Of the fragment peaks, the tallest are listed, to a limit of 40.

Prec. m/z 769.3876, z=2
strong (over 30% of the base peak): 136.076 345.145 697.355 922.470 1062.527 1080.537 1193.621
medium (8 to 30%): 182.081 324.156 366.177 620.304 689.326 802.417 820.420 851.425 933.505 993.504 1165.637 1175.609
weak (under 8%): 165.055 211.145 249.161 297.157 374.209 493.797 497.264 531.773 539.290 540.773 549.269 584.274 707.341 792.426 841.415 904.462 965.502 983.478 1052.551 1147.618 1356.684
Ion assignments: 182.081 [y1 +Y]; 345.145 [y2 +Y]; 841.415 [y8]; 211.145 [b2 +LP]; 374.209 [b3 +Y]; 697.355 [b6 +PPE]; 851.425 [b8 +PG]; 922.470 [b9 +A]; 993.504 [b10 +A]; 1080.537 [b11 +S]; 1193.621 [b12 +L]; 1356.684 [b13 +Y]; 904.462 [b9-H2O]; 1062.527 [b11-H2O]; 1175.609 [b12-H2O]; 297.157 [int PGAA]; 324.156 [int PPE]; 549.269 [int PPEPGA]; 584.274 [int PYPPE]; 136.076 [imm Y]
Proposed peptide: LPYPPEPGAASLYY
Posterior probability: 0.98
Formula: C75H104N14O21
Theoretical neutral mass: 1536.7500 Da
Explained intensity: 82%
Species: Homo sapiens
Precursor neutral mass: 1536.761 Da
Order not fixed by the main ion series: L1-P2, P4-E6, P7-G8

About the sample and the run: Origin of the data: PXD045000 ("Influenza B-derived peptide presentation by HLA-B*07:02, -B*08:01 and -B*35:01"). This sample is of Homo sapiens origin. The sample: strain: C1R.B*35:01; material: B-lymphoblastoid cells; genotype: transfected with HLA-B*35:01; treatment: uninfected; extract: HLA class I peptides immunopurified with W6/32 antibody; fraction: pool 4. The peptides were analyzed without enzymatic digestion. Acquisition instrument: Q Exactive.